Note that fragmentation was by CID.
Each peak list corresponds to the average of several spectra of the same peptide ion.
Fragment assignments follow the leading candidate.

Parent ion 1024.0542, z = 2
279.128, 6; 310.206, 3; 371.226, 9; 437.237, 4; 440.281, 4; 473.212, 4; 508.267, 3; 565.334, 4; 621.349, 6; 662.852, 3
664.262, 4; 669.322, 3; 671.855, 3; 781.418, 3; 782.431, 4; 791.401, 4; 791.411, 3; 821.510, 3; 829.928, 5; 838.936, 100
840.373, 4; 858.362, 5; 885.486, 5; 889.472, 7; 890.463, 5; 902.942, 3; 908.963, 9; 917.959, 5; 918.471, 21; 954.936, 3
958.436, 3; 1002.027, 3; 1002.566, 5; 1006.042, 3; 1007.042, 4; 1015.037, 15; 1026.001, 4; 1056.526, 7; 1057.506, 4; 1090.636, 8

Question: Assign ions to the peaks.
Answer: 279.128 y2; 473.212 y4; 858.362 y7; 1056.526 y9; 838.936 y15^2; 889.472 y16^2; 917.959 y17^2; 371.226 b4; 565.334 b6; 1090.636 b11; 840.373 y7-H2O; 781.418 y14-H2O^2; 829.928 y15-H2O^2; 908.963 y17-H2O^2; 1015.037 precursor-H2O^2; 437.237 internal-PPEL; 508.267 internal-PPELA; 621.349 internal-PPELAL

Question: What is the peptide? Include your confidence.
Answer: LVGTPPELALVVFHTHGPY
How sure: very high, 99%